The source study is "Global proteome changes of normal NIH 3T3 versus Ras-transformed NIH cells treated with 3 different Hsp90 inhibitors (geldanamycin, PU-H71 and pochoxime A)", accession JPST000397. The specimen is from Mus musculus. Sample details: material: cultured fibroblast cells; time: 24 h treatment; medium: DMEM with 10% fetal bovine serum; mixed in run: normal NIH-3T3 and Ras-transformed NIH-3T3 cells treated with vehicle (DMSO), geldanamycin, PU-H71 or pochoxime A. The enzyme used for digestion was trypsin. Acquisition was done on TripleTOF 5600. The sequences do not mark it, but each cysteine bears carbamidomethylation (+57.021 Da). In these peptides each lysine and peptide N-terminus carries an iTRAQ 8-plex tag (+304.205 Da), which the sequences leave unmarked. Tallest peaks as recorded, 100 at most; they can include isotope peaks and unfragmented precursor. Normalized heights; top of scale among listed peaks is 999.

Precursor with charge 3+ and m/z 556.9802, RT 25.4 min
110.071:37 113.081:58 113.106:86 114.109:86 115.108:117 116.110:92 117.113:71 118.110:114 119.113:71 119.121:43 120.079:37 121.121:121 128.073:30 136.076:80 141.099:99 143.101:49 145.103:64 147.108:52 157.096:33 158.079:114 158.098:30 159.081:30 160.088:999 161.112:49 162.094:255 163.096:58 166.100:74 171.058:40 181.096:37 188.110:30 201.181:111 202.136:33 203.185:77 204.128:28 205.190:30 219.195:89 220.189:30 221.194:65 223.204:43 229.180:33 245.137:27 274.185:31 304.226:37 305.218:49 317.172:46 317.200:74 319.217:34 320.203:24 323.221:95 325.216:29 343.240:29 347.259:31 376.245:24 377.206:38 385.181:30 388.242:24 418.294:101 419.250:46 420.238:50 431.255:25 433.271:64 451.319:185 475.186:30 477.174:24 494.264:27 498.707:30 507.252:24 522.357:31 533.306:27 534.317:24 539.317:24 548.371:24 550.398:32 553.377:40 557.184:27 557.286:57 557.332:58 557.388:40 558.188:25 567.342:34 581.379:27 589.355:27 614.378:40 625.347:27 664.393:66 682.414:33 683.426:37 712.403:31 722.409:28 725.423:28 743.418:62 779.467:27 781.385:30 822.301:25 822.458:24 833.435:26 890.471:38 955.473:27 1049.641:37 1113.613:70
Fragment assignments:
  451.32 y1 +K
  614.38 y2 +Y
  743.42 y3 +E
  890.47 y4 +M[+15.9949]
  494.26 y5++ +P
  418.29 b1 +I
  682.41 b3 +YT
  779.47 b4 +P
  725.42 y3-H2O
  664.39 b3-H2O
  553.38 a2
  136.08 imm Y
  113.11 reporter ion
  114.11 reporter ion
  115.11 reporter ion
  116.11 reporter ion
  117.11 reporter ion
  118.11 reporter ion
  119.11 reporter ion
  119.12 reporter ion
  121.12 reporter ion
Best candidate: IYTPM[+15.9949]EYK
P(correct): 90%
Chemical formula: C63[13C]14H121N15[15N]2O21S
Calculated mass: 1667.9054 Da
Precursor mass error: +8.0 ppm
Protein match: Isocitrate dehydrogenase [NAD] subunit, mitochondrial (Idh3b, Q91VA7)
Organism: Mus musculus
Measured neutral mass: 1667.919 Da
Order taken from the database: Y2-T3